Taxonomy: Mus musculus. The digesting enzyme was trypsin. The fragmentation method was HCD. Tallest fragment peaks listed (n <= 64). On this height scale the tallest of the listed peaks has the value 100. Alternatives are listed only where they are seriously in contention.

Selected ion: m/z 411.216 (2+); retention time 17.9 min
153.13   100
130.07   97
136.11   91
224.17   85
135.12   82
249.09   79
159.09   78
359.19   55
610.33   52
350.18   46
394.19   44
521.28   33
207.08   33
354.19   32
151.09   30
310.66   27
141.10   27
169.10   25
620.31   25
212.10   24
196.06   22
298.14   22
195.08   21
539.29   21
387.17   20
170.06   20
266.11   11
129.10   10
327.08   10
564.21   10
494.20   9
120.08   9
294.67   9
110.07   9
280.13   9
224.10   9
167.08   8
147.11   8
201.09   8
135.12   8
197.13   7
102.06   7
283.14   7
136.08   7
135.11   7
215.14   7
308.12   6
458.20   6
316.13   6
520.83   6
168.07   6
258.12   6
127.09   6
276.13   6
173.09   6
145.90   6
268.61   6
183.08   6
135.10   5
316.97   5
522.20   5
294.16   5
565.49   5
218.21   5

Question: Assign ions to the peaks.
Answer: 102.06 E immonium, 135.12 y1-H2O, 136.11 y1-NH3, 153.13 y1, 159.09 W immonium, 195.08 b2-NH3, 212.10 b2, 224.17 y2, 266.11 b3-NH3, 280.13 int PAE-H2O, 283.14 b3, 298.14 int PAE, 354.19 y6++, 387.17 int AEW, 458.20 int AEWA, 521.28 y4-H2O, 539.29 y4, 610.33 y5

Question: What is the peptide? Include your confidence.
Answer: NPAEWAK[Label:13C(6)]
P(correct): 0.99